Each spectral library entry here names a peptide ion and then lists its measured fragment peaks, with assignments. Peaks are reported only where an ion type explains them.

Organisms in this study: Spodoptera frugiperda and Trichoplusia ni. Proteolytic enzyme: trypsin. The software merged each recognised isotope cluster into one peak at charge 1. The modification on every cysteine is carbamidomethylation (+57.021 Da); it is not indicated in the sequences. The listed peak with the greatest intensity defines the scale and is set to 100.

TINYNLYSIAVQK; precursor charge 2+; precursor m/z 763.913
129.102; I=9 y1-H2O
136.075; I=9 imm. Y
147.112; I=8 y1
157.134; I=9 int. IA-CO
185.129; I=5 int. IA
187.144; I=100 a2
200.140; I=8 int. IN-CO
201.124; I=9 int. SI
215.139; I=29 b2
228.134; I=7 int. IN
250.118; I=20 int. NY-CO
257.160; I=9 y2-H2O
258.146; I=17 y2-NH3
275.172; I=11 y2
278.114; I=21 int. NY
299.171; I=20 int. AVQ
329.182; I=7 b3
374.237; I=6 y3
445.278; I=28 y4
645.395; I=17 y6
808.457; I=40 y7
921.535; I=16 y8
1035.589; I=30 y9
1198.663; I=14 y10
1312.682; I=33 y11
Confidence: very high